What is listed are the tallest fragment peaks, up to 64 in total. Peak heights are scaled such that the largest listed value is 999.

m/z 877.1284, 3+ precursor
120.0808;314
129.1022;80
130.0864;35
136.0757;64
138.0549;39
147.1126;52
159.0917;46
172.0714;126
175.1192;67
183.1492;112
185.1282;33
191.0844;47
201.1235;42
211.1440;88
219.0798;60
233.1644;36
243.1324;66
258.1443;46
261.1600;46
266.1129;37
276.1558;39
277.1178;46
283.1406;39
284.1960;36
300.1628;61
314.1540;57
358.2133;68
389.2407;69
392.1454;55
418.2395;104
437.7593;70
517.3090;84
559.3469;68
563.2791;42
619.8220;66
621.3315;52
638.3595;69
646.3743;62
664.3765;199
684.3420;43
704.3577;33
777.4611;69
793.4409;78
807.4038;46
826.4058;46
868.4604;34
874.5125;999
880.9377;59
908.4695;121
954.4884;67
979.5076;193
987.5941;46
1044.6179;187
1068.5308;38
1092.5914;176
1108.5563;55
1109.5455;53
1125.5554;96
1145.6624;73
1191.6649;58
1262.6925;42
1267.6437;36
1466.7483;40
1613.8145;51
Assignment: [Carbamyl]-QKPQITEEQLEAVIADFSGLLEK
Assignment confidence: strong
Not ruled out: none
Elemental formula: C116H189N29O40
Intensity explained: 39%
Cleavages seen: 17 of 22
Protein match: Alpha-fetoprotein (AFP, P02771)
Position in protein: 559-581
Species: Homo sapiens
Ions assigned: F immonium at 120.08, y1-H2O at 129.10, y1-NH3 at 130.09, y1 at 147.11, b1 at 172.07, y2-H2O at 258.14, y2 at 276.16, b2-NH3 at 283.14, int(AVI) at 284.20, b2 at 300.16, y3 at 389.24, y5 at 559.35, b9++ at 563.28, b10++ at 619.82, b5-NH3 at 621.33, b5 at 638.36, y6 at 646.37, b11++ at 684.34, y7 at 793.44, b7 at 868.46, y8 at 908.47, y9 at 979.51, y10 at 1092.59, y20-NH3++ at 1108.56, b9 at 1125.56, y11 at 1191.66, y12 at 1262.69

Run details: Sample origin: Homo sapiens. Sample details: material: cord blood serum; clinical group: HLA-conferred type 1 diabetes risk; time: birth. Cleaved with trypsin. Instrument and fragmentation method: Q Exactive HF, HCD.